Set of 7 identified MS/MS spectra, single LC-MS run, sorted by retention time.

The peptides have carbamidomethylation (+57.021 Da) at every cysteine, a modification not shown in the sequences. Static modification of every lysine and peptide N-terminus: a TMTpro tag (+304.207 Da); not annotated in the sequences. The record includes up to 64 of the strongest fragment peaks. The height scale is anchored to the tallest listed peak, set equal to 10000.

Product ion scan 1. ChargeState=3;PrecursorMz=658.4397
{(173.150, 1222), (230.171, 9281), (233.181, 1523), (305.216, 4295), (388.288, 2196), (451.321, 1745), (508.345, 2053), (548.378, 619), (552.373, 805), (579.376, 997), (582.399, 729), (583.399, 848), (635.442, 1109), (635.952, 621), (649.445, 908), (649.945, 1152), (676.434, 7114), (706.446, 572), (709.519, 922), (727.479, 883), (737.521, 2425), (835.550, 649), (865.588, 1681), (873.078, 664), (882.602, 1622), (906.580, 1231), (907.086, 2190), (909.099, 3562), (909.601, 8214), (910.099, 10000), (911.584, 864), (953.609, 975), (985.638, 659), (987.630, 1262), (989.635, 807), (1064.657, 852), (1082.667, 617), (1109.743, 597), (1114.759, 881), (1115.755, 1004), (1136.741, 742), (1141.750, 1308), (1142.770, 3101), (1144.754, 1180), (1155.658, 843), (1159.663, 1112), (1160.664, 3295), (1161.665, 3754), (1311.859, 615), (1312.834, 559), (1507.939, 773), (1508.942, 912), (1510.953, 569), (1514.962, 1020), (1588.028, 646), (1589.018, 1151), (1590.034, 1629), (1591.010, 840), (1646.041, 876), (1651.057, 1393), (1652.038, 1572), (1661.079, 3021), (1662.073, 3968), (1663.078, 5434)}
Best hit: KQKPAGK
How sure: probable
Molecular formula: C65[13C]28H161N15[15N]8O21
Mass error: +1.7 ppm
Cleavages seen: 6 of 6
Protein's organism: Mus musculus
Fragment matches:
{(173.150, 1222) "n/a", (230.171, 9281) "n/a", (233.181, 1523) "n/a", (305.216, 4295) "tag ion", (388.288, 2196) "n/a", (451.321, 1745) "y1", (508.345, 2053) "y2", (548.378, 619) "n/a", (552.373, 805) "n/a", (579.376, 997) "y3", (582.399, 729) "n/a", (583.399, 848) "n/a", (635.442, 1109) "n/a", (635.952, 621) "n/a", (649.445, 908) "b3++", (649.945, 1152) "b3++ isotope", (676.434, 7114) "y4", (706.446, 572) "n/a", (709.519, 922) "a1", (727.479, 883) "n/a", (737.521, 2425) "b1", (835.550, 649) "n/a", (865.588, 1681) "b2", (873.078, 664) "n/a", (882.602, 1622) "n/a", (906.580, 1231) "n/a", (907.086, 2190) "n/a", (909.099, 3562) "n/a", (909.601, 8214) "n/a", (910.099, 10000) "n/a", (911.584, 864) "n/a", (953.609, 975) "n/a", (985.638, 659) "n/a", (987.630, 1262) "n/a", (989.635, 807) "n/a", (1064.657, 852) "n/a", (1082.667, 617) "n/a", (1109.743, 597) "n/a", (1114.759, 881) "n/a", (1115.755, 1004) "n/a", (1136.741, 742) "n/a", (1141.750, 1308) "n/a", (1142.770, 3101) "n/a", (1144.754, 1180) "n/a", (1155.658, 843) "n/a", (1159.663, 1112) "n/a", (1160.664, 3295) "n/a", (1161.665, 3754) "n/a", (1311.859, 615) "n/a", (1312.834, 559) "n/a", (1507.939, 773) "n/a", (1508.942, 912) "n/a", (1510.953, 569) "n/a", (1514.962, 1020) "n/a", (1588.028, 646) "n/a", (1589.018, 1151) "n/a", (1590.034, 1629) "n/a", (1591.010, 840) "n/a", (1646.041, 876) "n/a", (1651.057, 1393) "n/a", (1652.038, 1572) "n/a", (1661.079, 3021) "n/a", (1662.073, 3968) "n/a", (1663.078, 5434) "n/a"}

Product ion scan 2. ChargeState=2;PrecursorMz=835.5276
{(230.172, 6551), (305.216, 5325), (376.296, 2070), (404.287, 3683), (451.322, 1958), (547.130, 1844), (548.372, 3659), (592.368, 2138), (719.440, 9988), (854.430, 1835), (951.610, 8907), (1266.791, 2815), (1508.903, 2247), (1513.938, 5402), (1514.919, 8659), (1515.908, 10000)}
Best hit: VKDGPGGK
How sure: probable
Molecular formula: C56[13C]21H131N13[15N]6O20
Mass error: +3.7 ppm
Cleavages seen: 3 of 7
Protein's organism: Mus musculus
Fragment matches:
{(230.172, 6551) "n/a", (305.216, 5325) "tag ion", (376.296, 2070) "n/a", (404.287, 3683) "b1", (451.322, 1958) "y1", (547.130, 1844) "n/a", (548.372, 3659) "n/a", (592.368, 2138) "n/a", (719.440, 9988) "y5", (854.430, 1835) "n/a", (951.610, 8907) "b3", (1266.791, 2815) "y7", (1508.903, 2247) "n/a", (1513.938, 5402) "n/a", (1514.919, 8659) "n/a", (1515.908, 10000) "n/a"}

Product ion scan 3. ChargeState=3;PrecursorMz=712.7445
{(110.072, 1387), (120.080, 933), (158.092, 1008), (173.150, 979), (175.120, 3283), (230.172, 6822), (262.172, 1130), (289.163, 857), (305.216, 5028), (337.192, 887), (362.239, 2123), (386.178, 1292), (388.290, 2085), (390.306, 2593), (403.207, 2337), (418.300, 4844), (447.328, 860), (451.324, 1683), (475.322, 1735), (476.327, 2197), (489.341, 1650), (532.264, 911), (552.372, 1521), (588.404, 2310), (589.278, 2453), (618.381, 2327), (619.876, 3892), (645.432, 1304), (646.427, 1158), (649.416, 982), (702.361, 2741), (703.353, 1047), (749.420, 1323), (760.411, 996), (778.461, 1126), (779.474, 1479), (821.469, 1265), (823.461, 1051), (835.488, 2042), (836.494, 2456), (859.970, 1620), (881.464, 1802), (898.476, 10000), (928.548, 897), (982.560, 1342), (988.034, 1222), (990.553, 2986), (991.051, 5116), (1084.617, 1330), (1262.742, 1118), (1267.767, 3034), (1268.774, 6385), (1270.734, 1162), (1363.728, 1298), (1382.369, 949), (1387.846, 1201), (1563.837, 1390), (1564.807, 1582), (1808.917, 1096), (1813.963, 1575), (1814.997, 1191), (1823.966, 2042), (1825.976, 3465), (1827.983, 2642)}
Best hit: IAEMGKPVLGENNR
How sure: confident
Molecular formula: C80[13C]14H160N22[15N]4O27S
Mass error: +4.6 ppm
Cleavages seen: 10 of 13
Fragment matches:
{(110.072, 1387) "n/a", (120.080, 933) "n/a", (158.092, 1008) "y1-NH3", (173.150, 979) "n/a", (175.120, 3283) "y1", (230.172, 6822) "n/a", (262.172, 1130) "n/a", (289.163, 857) "y2", (305.216, 5028) "tag ion", (337.192, 887) "n/a", (362.239, 2123) "n/a", (386.178, 1292) "y3-NH3", (388.290, 2085) "n/a", (390.306, 2593) "a1", (403.207, 2337) "y3", (418.300, 4844) "b1", (447.328, 860) "n/a", (451.324, 1683) "n/a", (475.322, 1735) "n/a", (476.327, 2197) "n/a", (489.341, 1650) "b2", (532.264, 911) "n/a", (552.372, 1521) "n/a", (588.404, 2310) "n/a", (589.278, 2453) "y5", (618.381, 2327) "b3", (619.876, 3892) "b6++", (645.432, 1304) "n/a", (646.427, 1158) "n/a", (649.416, 982) "n/a", (702.361, 2741) "y6", (703.353, 1047) "n/a", (749.420, 1323) "b4", (760.411, 996) "n/a", (778.461, 1126) "n/a", (779.474, 1479) "n/a", (821.469, 1265) "n/a", (823.461, 1051) "n/a", (835.488, 2042) "n/a", (836.494, 2456) "n/a", (859.970, 1620) "y13++", (881.464, 1802) "y8-NH3", (898.476, 10000) "y8", (928.548, 897) "n/a", (982.560, 1342) "n/a", (988.034, 1222) "n/a", (990.553, 2986) "n/a", (991.051, 5116) "n/a", (1084.617, 1330) "n/a", (1262.742, 1118) "n/a", (1267.767, 3034) "n/a", (1268.774, 6385) "n/a", (1270.734, 1162) "n/a", (1363.728, 1298) "n/a", (1382.369, 949) "n/a", (1387.846, 1201) "n/a", (1563.837, 1390) "n/a", (1564.807, 1582) "n/a", (1808.917, 1096) "n/a", (1813.963, 1575) "n/a", (1814.997, 1191) "n/a", (1823.966, 2042) "n/a", (1825.976, 3465) "n/a", (1827.983, 2642) "n/a"}

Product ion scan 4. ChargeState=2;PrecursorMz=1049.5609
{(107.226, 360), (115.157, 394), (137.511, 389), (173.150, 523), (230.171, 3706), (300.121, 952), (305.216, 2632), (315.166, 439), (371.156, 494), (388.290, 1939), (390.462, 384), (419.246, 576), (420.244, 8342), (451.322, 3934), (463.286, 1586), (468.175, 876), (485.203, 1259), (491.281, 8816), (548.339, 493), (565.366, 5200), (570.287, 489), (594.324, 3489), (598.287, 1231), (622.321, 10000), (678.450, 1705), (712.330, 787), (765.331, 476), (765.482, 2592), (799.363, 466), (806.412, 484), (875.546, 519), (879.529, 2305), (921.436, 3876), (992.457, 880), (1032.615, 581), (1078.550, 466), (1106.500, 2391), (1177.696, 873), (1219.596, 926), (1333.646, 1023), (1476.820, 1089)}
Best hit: DAMPSDANLNSINK
How sure: confident
Molecular formula: C76[13C]14H150N20[15N]4O30S
Mass error: +2.4 ppm
Cleavages seen: 10 of 13
Protein's organism: Mus musculus
Fragment matches:
{(107.226, 360) "n/a", (115.157, 394) "n/a", (137.511, 389) "n/a", (173.150, 523) "n/a", (230.171, 3706) "n/a", (300.121, 952) "PSD internal", (305.216, 2632) "tag ion", (315.166, 439) "LNS internal", (371.156, 494) "PSDA internal", (388.290, 1939) "n/a", (390.462, 384) "n/a", (419.246, 576) "n/a", (420.244, 8342) "b1", (451.322, 3934) "y1", (463.286, 1586) "a2", (468.175, 876) "n/a", (485.203, 1259) "PSDAN internal", (491.281, 8816) "b2", (548.339, 493) "y2-NH3", (565.366, 5200) "y2", (570.287, 489) "n/a", (594.324, 3489) "a3", (598.287, 1231) "PSDANL internal", (622.321, 10000) "b3", (678.450, 1705) "y3", (712.330, 787) "n/a", (765.331, 476) "n/a", (765.482, 2592) "y4", (799.363, 466) "n/a", (806.412, 484) "b5", (875.546, 519) "n/a", (879.529, 2305) "y5", (921.436, 3876) "b6", (992.457, 880) "n/a", (1032.615, 581) "n/a", (1078.550, 466) "n/a", (1106.500, 2391) "n/a", (1177.696, 873) "y8", (1219.596, 926) "b9", (1333.646, 1023) "b10", (1476.820, 1089) "y11"}

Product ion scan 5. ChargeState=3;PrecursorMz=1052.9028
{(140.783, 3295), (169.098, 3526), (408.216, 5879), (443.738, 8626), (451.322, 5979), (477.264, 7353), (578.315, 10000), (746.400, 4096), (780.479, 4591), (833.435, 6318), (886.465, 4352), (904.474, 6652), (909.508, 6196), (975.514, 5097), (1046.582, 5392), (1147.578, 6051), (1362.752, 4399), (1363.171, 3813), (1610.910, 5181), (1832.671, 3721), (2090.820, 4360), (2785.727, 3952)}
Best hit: GDTPASAAGDTLSVPAPAVQHEDTIK
How sure: probable
Molecular formula: C124[13C]14H224N32[15N]4O47
Mass error: +8.5 ppm
Cleavages seen: 9 of 25
Fragment matches:
{(140.783, 3295) "n/a", (169.098, 3526) "PA internal", (408.216, 5879) "n/a", (443.738, 8626) "n/a", (451.322, 5979) "y1", (477.264, 7353) "b2", (578.315, 10000) "b3", (746.400, 4096) "b5", (780.479, 4591) "y4", (833.435, 6318) "b6", (886.465, 4352) "b7-H2O", (904.474, 6652) "b7", (909.508, 6196) "n/a", (975.514, 5097) "b8", (1046.582, 5392) "y6", (1147.578, 6051) "n/a", (1362.752, 4399) "n/a", (1363.171, 3813) "n/a", (1610.910, 5181) "n/a", (1832.671, 3721) "n/a", (2090.820, 4360) "n/a", (2785.727, 3952) "n/a"}

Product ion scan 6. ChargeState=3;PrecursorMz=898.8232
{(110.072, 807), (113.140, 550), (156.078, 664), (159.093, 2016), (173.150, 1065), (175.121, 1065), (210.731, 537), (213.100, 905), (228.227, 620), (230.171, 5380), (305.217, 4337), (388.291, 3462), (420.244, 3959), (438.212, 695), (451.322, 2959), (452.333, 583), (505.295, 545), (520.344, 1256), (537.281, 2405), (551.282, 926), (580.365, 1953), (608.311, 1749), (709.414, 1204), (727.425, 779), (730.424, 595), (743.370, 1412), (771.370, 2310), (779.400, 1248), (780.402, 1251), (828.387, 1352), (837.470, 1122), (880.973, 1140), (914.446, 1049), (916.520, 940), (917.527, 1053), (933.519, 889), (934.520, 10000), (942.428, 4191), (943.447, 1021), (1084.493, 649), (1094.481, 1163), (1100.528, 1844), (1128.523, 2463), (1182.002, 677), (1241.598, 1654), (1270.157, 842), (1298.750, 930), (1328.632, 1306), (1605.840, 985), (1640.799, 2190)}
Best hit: DMGYGNWISKPQEEK
How sure: confident
Molecular formula: C102[13C]21H191N23[15N]6O35S
Mass error: +6.4 ppm
Cleavages seen: 14 of 14
Protein's organism: Mus musculus
Fragment matches:
{(110.072, 807) "n/a", (113.140, 550) "n/a", (156.078, 664) "n/a", (159.093, 2016) "Imm-W", (173.150, 1065) "n/a", (175.121, 1065) "n/a", (210.731, 537) "n/a", (213.100, 905) "n/a", (228.227, 620) "n/a", (230.171, 5380) "n/a", (305.217, 4337) "tag ion", (388.291, 3462) "n/a", (420.244, 3959) "b1", (438.212, 695) "n/a", (451.322, 2959) "y1", (452.333, 583) "n/a", (505.295, 545) "n/a", (520.344, 1256) "SK internal", (537.281, 2405) "n/a", (551.282, 926) "b2", (580.365, 1953) "y2", (608.311, 1749) "b3", (709.414, 1204) "y3", (727.425, 779) "y7++", (730.424, 595) "n/a", (743.370, 1412) "a4", (771.370, 2310) "b4", (779.400, 1248) "n/a", (780.402, 1251) "n/a", (828.387, 1352) "b5", (837.470, 1122) "y4", (880.973, 1140) "b10++", (914.446, 1049) "a6", (916.520, 940) "y5-H2O", (917.527, 1053) "y5-H2O isotope", (933.519, 889) "n/a", (934.520, 10000) "y5", (942.428, 4191) "b6", (943.447, 1021) "n/a", (1084.493, 649) "n/a", (1094.481, 1163) "n/a", (1100.528, 1844) "n/a", (1128.523, 2463) "b7", (1182.002, 677) "n/a", (1241.598, 1654) "b8", (1270.157, 842) "n/a", (1298.750, 930) "n/a", (1328.632, 1306) "b9", (1605.840, 985) "n/a", (1640.799, 2190) "n/a"}

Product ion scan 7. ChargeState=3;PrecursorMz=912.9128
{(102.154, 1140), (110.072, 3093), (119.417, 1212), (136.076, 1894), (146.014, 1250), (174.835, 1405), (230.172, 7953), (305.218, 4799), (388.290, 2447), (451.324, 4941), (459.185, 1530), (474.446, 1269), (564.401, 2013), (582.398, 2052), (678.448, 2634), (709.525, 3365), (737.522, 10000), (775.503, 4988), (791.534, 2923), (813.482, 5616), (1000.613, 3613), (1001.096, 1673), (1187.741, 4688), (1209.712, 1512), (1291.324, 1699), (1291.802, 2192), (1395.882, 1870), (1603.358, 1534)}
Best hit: KPPAKDPLADLNIK
How sure: probable
Molecular formula: C101[13C]28H218N22[15N]8O32
Mass error: +4.0 ppm
Cleavages seen: 5 of 13
Protein's organism: Mus musculus
Fragment matches:
{(102.154, 1140) "n/a", (110.072, 3093) "n/a", (119.417, 1212) "n/a", (136.076, 1894) "n/a", (146.014, 1250) "n/a", (174.835, 1405) "n/a", (230.172, 7953) "n/a", (305.218, 4799) "tag ion", (388.290, 2447) "n/a", (451.324, 4941) "y1", (459.185, 1530) "n/a", (474.446, 1269) "n/a", (564.401, 2013) "n/a", (582.398, 2052) "n/a", (678.448, 2634) "y3", (709.525, 3365) "a1", (737.522, 10000) "b1", (775.503, 4988) "b6++", (791.534, 2923) "y4", (813.482, 5616) "PPAKD internal", (1000.613, 3613) "y13++", (1001.096, 1673) "n/a", (1187.741, 4688) "y8", (1209.712, 1512) "n/a", (1291.324, 1699) "n/a", (1291.802, 2192) "n/a", (1395.882, 1870) "n/a", (1603.358, 1534) "n/a"}

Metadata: Sample from Mus musculus. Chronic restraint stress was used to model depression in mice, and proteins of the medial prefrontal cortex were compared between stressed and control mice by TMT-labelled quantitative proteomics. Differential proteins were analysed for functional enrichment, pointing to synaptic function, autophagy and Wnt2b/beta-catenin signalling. The protease here was trypsin. Acquisition instrument: Orbitrap Fusion Lumos.